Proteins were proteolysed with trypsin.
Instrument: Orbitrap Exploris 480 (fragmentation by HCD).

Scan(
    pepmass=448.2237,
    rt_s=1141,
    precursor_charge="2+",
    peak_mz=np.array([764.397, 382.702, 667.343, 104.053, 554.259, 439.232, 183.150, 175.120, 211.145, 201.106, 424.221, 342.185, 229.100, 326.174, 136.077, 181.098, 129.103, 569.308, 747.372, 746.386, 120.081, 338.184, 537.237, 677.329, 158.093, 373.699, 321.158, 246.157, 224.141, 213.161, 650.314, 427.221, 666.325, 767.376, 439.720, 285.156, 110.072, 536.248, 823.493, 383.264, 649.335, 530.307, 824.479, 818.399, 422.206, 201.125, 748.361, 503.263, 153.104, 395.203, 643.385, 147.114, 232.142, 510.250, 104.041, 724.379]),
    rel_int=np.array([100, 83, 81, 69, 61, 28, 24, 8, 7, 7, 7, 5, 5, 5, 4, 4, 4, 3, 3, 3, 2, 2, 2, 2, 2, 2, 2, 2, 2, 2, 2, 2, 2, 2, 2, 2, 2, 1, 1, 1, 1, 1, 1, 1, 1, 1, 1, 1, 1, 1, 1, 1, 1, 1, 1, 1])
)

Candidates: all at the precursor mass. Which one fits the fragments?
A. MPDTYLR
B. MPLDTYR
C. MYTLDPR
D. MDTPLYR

B fits best. The number of matched b and y ions is 5 for A, 9 for B, 3 for C and 4 for D.

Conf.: 99%
Peak identities: y1 +R = 175.120; y2 +Y = 338.184; y3 +T = 439.232; y4 +D = 554.259; y5 +L = 667.343; y6 +P = 764.397; y6(2+) = 382.702; b2 +MP = 229.100; b3 +L = 342.185; y1-17 = 158.093; y2-17 = 321.158; y3-17 = 422.206; y4-18 = 536.248; y4-17 = 537.237; y5-18 = 649.335; y5-17 = 650.314; y6-18 = 746.386; y6-17 = 747.372; y6-18(2+) = 373.699; a2 = 201.106; int. PL-28 = 183.150; int. PL = 211.145; int. PLD = 326.174; int. PLDT = 427.221; imm M = 104.053; imm Y = 136.077